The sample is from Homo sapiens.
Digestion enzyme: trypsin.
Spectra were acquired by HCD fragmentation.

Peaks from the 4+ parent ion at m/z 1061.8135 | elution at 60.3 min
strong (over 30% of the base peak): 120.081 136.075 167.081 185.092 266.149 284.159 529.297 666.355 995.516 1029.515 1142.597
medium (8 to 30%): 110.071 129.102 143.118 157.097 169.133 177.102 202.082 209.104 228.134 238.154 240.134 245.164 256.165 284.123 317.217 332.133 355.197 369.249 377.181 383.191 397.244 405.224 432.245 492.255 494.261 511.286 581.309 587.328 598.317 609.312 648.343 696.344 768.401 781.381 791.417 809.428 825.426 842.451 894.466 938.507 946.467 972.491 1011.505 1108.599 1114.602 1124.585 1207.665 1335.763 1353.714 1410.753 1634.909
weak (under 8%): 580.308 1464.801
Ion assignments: 110.071 H immonium | 120.081 F immonium | 129.102 y1-H2O | 136.075 Y immonium | 157.097 int(PS-CO) | 167.081 int(PS-H2O) | 177.102 a2 | 185.092 int(PS) | 202.082 int(NS) | 209.104 int(AH) | 228.134 int(IN) | 266.149 int(PSV-H2O) | 284.123 int(PDA) | 284.159 int(PSV) | 317.217 y3 | 355.197 int(GIPS) | 377.181 int(NYV) | 383.191 int(PDAV) | 397.244 int(IPSV) | 405.224 int(PVAH) | 432.245 y4 | 492.255 int(PVAHS) | 511.286 y5-H2O | 529.297 y5 | 598.317 int(PSVINS) | 609.312 b6 | 648.343 y6-H2O | 666.355 y6 | 696.344 b7 | 781.381 y7 | 791.417 b8-H2O | 809.428 b8 | 894.466 y8 | 972.491 b9 | 995.516 y9 | 1011.505 b10-H2O | 1029.515 b10 | 1108.599 y10 | 1114.602 a11 | 1124.585 b11-H2O | 1142.597 b11 | 1207.665 y11 | 1335.763 y12 | 1353.714 y24^2 | 1464.801 y13 | 1634.909 y15
Proposed peptides: {"GFPVAHSIYGIPSVINSANYVYFLGLEKVLTLDHPDAVK": "very strong, 99%"}
Mods: none
Intensity explained: 83%
Protein: Geranylgeranyl pyrophosphate synthase (GGPS1, O95749)
Order not shown by the fragments: G1-H6, P12-I15, N16-L24, G25-L26, A37-K39